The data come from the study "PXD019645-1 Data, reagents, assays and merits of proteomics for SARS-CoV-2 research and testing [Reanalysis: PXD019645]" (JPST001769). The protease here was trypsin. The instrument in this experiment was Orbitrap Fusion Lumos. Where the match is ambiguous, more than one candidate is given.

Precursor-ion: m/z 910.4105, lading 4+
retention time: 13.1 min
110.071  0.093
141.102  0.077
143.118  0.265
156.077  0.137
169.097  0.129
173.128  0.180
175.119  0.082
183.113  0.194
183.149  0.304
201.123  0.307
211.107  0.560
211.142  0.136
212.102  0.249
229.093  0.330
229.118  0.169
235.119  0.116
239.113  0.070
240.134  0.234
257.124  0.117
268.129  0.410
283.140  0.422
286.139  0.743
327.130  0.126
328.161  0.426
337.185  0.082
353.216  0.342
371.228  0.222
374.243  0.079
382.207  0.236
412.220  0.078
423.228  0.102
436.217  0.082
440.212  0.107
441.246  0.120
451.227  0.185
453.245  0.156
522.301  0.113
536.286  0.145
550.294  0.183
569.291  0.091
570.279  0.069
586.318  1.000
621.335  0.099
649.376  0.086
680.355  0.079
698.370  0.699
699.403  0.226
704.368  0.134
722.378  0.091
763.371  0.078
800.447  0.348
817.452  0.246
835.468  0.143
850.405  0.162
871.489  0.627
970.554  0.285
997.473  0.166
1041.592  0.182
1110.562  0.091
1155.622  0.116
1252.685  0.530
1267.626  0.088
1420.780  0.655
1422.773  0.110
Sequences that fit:
1. TGGM[Oxidation]SASPHVLPDDSHMDTYEQGVLFSSLC[Carbamidomethyl]LDR (35%)
2. TGGMSASPHVLPDDSHM[Oxidation]DTYEQGVLFSSLC[Carbamidomethyl]LDR (25%)
The doubt is over which residue is modified.
Annotation, taking the likeliest candidate: 175.12 is y1 +R | 763.37 is y6 | 850.41 is y7 +S | 997.47 is y8 +F | 1110.56 is y9 +L | 110.07 is immonium H